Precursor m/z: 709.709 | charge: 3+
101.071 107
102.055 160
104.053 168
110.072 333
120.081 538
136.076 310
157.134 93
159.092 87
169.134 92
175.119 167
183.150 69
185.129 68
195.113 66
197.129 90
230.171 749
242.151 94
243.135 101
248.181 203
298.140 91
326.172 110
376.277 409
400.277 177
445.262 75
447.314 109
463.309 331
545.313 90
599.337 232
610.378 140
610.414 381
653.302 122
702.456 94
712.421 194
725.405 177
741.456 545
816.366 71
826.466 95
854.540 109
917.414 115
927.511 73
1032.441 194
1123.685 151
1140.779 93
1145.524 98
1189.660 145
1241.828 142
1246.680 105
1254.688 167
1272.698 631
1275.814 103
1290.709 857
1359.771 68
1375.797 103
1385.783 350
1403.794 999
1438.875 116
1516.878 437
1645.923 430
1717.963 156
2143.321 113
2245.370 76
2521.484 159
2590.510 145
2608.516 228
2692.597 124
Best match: (+229.16)-GLPLMIQIDTYSYNNR (0.99)
Mods: a TMT 6/10/11-plex tag on the N-terminus | Calculated monoisotopic mass: 2126.1033 Da | Cleavages seen: 10 of 15 | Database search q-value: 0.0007 | Protein's organism: Homo sapiens | Residues whose order the peaks leave open: G1-L2, P3-L4, S12-N15
Ions assigned:
ion	m/z
Imm-Q	101.071
Imm-M	104.053
Imm-Y	136.076
y(1)	175.119
whole tag	230.171
b(2)	400.277
b(4)	610.414
y(5)	653.302
b(5)	741.456
y(6)	816.366
b(6)	854.540
y(7)	917.414
y(8)	1032.441
y(9)	1145.524

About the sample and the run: The sample originates from Homo sapiens. Recorded for this sample: strain: iPSC line with NKX2-1 GFP and SFTPC tdTomato reporters; material: iPSC-derived alveolar epithelial type 2 cells; genotype: doxycycline-inducible KRAS G12D in AAVS1; extract: whole proteome; tmt mix: doxycycline vs vehicle. The digesting enzyme was trypsin. Measurements were performed with Q Exactive HF-X as the instrument. Peaks come from MaxQuant's processed lists, in which most multiply charged fragments are given as 1+.